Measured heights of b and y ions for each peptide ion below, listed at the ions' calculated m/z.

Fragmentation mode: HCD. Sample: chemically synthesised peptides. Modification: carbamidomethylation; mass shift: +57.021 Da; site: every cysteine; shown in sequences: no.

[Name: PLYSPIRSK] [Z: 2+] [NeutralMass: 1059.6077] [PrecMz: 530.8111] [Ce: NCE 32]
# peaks
147.113 : 20 <y1>
211.144 : 390 <b2>
234.145 : 20 <y2>
300.695 : 20 <y5²⁺>
344.211 : 20 <y6²⁺>
374.207 : 80 <b3>
390.246 : 20 <y3>
425.743 : 30 <y7²⁺>
461.239 : 40 <b4>
482.285 : 30 <y8²⁺>
600.383 : 300 <y5>
687.415 : 420 <y6>
850.478 : 999 <y7>
963.562 : 280 <y8>
$$$$

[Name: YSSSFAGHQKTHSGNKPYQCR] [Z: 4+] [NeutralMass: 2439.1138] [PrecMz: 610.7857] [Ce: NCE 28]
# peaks
175.119 : 13 <y1>
251.103 : 221 <b2>
362.166 : 91 <y5²⁺>
426.213 : 26 <y6²⁺>
463.208 : 13 <y3>
530.575 : 13 <b15³⁺>
535.263 : 26 <y13³⁺>
555.261 : 65 <y9²⁺>
580.950 : 39 <y14³⁺>
597.781 : 65 <b11²⁺>
599.957 : 143 <y15³⁺>
623.636 : 246 <y16³⁺>
623.791 : 39 <y10²⁺>
626.271 : 26 <y4>
666.310 : 13 <b12²⁺>
672.659 : 208 <y17³⁺>
674.315 : 52 <y11²⁺>
701.669 : 260 <y18³⁺>
702.664 : 52 <b19³⁺>
723.324 : 246 <y5>
730.680 : 999 <y19³⁺>
738.362 : 39 <y12²⁺>
759.691 : 856 <y20³⁺>
802.392 : 65 <y13²⁺>
859.406 : 26 <b16²⁺>
870.921 : 39 <y14²⁺>
899.432 : 65 <y15²⁺>
934.950 : 39 <y16²⁺>
1008.484 : 13 <y17²⁺>
1109.516 : 13 <y9>
$$$$

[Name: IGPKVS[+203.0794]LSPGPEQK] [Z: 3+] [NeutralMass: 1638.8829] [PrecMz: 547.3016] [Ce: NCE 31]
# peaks
147.113 : 110 <y1>
171.113 : 40 <b2>
268.166 : 30 <b3>
275.171 : 180 <y2>
328.174 : 300 <y6²⁺>
371.690 : 20 <y7²⁺>
396.261 : 140 <b4>
495.329 : 300 <b5>
501.267 : 180 <y4>
558.288 : 160 <y5>
655.341 : 999 <y6>
742.373 : 340 <y7>
855.457 : 110 <y8>
$$$$

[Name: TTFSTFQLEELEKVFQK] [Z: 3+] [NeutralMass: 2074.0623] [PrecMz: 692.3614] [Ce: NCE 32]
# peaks
147.113 : 290 <y1>
203.103 : 899 <b2>
275.171 : 210 <y2>
350.171 : 30 <b3>
422.240 : 509 <y3>
437.203 : 60 <b4>
446.269 : 40 <y7²⁺>
510.790 : 40 <y8²⁺>
521.308 : 270 <y4>
575.311 : 90 <y9²⁺>
631.853 : 200 <y10²⁺>
649.403 : 300 <y5>
695.882 : 280 <y11²⁺>
769.417 : 549 <y12²⁺>
778.446 : 310 <y6>
813.378 : 20 <b7>
819.940 : 529 <y13²⁺>
863.457 : 959 <y14²⁺>
891.530 : 250 <y7>
936.991 : 999 <y15²⁺>
987.515 : 80 <y16²⁺>
1020.572 : 370 <y8>
1149.615 : 599 <y9>
1262.699 : 509 <y10>
1390.758 : 170 <y11>
1537.826 : 60 <y12>
1638.874 : 20 <y13>
$$$$

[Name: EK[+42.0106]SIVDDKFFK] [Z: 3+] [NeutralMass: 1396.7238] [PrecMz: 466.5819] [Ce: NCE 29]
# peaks
147.113 : 350 <y1>
285.176 : 180 <y4²⁺>
294.181 : 220 <y2>
300.155 : 130 <b2>
342.689 : 939 <y5²⁺>
387.187 : 90 <b3>
400.203 : 340 <y6²⁺>
441.250 : 400 <y3>
449.737 : 939 <y7²⁺>
500.271 : 80 <b4>
549.795 : 759 <y9²⁺>
569.345 : 210 <y4>
599.340 : 40 <b5>
634.848 : 110 <y10²⁺>
684.372 : 250 <y5>
799.398 : 849 <y6>
898.467 : 999 <y7>
$$$$

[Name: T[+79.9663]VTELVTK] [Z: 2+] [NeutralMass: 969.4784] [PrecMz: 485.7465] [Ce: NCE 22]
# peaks
147.113 : 180 <y1>
248.160 : 160 <y2>
281.090 : 170 <b2>
347.229 : 60 <y3>
395.239 : 40 <y7²⁺>
460.313 : 80 <y4>
589.356 : 100 <y5>
690.403 : 999 <y6>
789.472 : 80 <y7>
$$$$

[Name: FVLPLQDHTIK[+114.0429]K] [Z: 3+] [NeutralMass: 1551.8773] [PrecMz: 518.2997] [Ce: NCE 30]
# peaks
147.113 : 40 <y1>
247.144 : 320 <b2>
360.228 : 20 <b3>
389.251 : 60 <y2>
492.267 : 30 <y7²⁺>
502.335 : 20 <y3>
548.809 : 120 <y8²⁺>
597.336 : 999 <y9²⁺>
603.382 : 40 <y4>
653.878 : 649 <y10²⁺>
703.412 : 40 <y11²⁺>
740.441 : 50 <y5>
855.468 : 50 <y6>
983.527 : 60 <y7>
1096.611 : 40 <y8>
1193.664 : 20 <y9>
$$$$

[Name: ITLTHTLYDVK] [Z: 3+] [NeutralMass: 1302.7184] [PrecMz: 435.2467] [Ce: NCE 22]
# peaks
147.113 : 50 <y1>
215.139 : 210 <b2>
246.181 : 340 <y2>
334.192 : 10 <b6²⁺>
438.235 : 100 <y7²⁺>
488.759 : 160 <y8²⁺>
524.271 : 30 <y4>
529.779 : 60 <b9²⁺>
545.301 : 559 <y9²⁺>
595.824 : 999 <y10²⁺>
637.356 : 20 <y5>
667.377 : 10 <b6>
738.403 : 40 <y6>
875.462 : 30 <y7>
976.510 : 30 <y8>
$$$$

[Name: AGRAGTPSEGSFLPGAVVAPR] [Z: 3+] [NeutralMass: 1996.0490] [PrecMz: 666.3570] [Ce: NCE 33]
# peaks
175.119 : 40 <y1>
272.172 : 30 <y2>
343.209 : 50 <y3>
383.732 : 200 <y8²⁺>
414.204 : 10 <b9²⁺>
440.274 : 10 <y9²⁺>
442.277 : 100 <y4>
442.715 : 30 <b10²⁺>
486.231 : 40 <b11²⁺>
514.273 : 80 <b6>
541.346 : 60 <y5>
559.765 : 20 <b12²⁺>
612.383 : 50 <y6>
669.404 : 150 <y7>
698.358 : 30 <b8>
766.457 : 999 <y8>
827.401 : 40 <b9>
879.541 : 60 <y9>
884.422 : 30 <b10>
971.454 : 100 <b11>
1026.609 : 20 <y10>
1118.522 : 160 <b12>
1231.607 : 80 <b13>
$$$$

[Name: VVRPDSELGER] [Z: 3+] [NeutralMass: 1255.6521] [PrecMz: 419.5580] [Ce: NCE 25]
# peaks
175.119 : 110 <y1>
181.095 : 20 <y3²⁺>
199.144 : 80 <b2>
237.637 : 130 <y4²⁺>
284.166 : 20 <b5²⁺>
304.162 : 50 <y2>
327.682 : 40 <b6²⁺>
355.245 : 70 <b3>
361.183 : 999 <y3>
392.203 : 90 <b7²⁺>
448.745 : 20 <b8²⁺>
451.714 : 20 <y8²⁺>
474.267 : 599 <y4>
529.765 : 609 <y9²⁺>
567.325 : 140 <b5>
579.299 : 749 <y10²⁺>
603.310 : 60 <y5>
654.357 : 220 <b6>
690.342 : 40 <y6>
783.400 : 629 <b7>
805.369 : 10 <y7>
902.421 : 30 <y8>
$$$$

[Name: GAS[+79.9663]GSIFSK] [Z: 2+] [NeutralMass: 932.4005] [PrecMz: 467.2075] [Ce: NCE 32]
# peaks
129.066 : 420 <b2>
147.113 : 420 <y1>
234.145 : 769 <y2>
296.064 : 90 <b3>
381.213 : 999 <y3>
494.297 : 270 <y4>
581.329 : 310 <y5>
638.351 : 420 <y6>
805.349 : 170 <y7>
$$$$

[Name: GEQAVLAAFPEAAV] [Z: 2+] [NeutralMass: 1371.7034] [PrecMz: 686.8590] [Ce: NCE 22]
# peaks
118.086 : 110 <y1>
187.071 : 60 <b2>
189.123 : 190 <y2>
260.160 : 50 <y3>
315.130 : 140 <b3>
386.167 : 240 <b4>
485.235 : 579 <b5>
486.256 : 999 <y5>
598.320 : 470 <b6>
633.324 : 989 <y6>
669.357 : 360 <b7>
704.361 : 210 <y7>
740.394 : 629 <b8>
775.398 : 370 <y8>
887.462 : 410 <b9>
888.483 : 519 <y9>
987.551 : 30 <y10>
1058.588 : 30 <y11>
1113.557 : 50 <b11>
1184.595 : 120 <b12>
1255.632 : 70 <b13>
$$$$

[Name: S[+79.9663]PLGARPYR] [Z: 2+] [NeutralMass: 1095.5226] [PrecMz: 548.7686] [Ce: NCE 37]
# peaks
175.119 : 170 <y1>
296.172 : 10 <y4²⁺>
331.690 : 20 <y5²⁺>
360.201 : 100 <y6²⁺>
416.743 : 80 <y7²⁺>
435.235 : 150 <y3>
465.269 : 999 <y8²⁺>
719.395 : 70 <y6>
832.479 : 20 <y7>
$$$$